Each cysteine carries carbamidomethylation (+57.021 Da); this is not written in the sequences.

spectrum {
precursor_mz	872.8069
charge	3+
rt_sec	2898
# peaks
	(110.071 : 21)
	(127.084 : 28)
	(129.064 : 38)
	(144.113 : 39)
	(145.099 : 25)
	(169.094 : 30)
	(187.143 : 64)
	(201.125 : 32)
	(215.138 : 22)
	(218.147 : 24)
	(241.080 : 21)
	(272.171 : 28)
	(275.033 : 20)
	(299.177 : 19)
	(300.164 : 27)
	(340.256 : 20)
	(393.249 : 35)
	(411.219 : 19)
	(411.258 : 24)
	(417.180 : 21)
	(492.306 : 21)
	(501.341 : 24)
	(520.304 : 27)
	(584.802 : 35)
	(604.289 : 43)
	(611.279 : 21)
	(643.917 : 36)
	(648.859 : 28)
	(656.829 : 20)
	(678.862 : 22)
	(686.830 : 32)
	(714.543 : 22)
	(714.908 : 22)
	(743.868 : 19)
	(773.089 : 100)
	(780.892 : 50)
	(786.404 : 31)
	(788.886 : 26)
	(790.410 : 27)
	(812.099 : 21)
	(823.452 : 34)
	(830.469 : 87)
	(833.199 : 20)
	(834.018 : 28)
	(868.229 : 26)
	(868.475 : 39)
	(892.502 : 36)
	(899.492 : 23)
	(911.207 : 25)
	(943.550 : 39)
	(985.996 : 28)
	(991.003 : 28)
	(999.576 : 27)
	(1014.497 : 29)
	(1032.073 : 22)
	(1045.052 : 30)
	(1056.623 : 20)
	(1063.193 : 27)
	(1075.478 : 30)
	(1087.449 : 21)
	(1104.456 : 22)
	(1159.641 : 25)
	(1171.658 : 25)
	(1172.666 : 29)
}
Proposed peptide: unassigned

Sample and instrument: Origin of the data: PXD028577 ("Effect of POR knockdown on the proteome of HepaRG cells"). Sample: Homo sapiens. Recorded for this sample: strain: HepaRG; material: differentiated HepaRG cells. For digestion, trypsin was used. Mass spectrometer: 6550 iFunnel Q-TOF LC/MS.